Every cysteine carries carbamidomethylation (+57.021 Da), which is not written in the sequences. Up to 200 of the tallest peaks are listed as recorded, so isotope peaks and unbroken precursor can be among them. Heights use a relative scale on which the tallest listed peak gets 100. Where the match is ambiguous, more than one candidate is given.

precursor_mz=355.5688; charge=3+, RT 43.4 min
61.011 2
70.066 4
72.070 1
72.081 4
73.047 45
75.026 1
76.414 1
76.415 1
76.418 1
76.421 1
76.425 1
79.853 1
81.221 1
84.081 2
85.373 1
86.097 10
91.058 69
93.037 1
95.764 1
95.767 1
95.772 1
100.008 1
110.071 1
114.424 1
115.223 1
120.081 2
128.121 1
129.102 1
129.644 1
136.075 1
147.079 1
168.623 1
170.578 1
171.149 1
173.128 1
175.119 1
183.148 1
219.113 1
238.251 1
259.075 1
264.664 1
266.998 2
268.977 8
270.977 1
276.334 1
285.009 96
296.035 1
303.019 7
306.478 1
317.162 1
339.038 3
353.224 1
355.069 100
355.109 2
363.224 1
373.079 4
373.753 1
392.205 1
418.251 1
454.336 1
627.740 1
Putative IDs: {"IIIPLPSRR": "60%", "anything else": "40%"}
Measured neutral mass: 1063.685 Da
Ions assigned:
175.119	y1
418.251	y3
363.224	y6++
70.066	P immonium
86.097	L/I immonium

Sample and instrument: Sample: Schistosoma mansoni. Sample conditions: material: esophageal fragment of adult worm; time: adult, 45 days after mouse infection. Proteolytic enzyme: trypsin. Spectrometer: Q Exactive HF.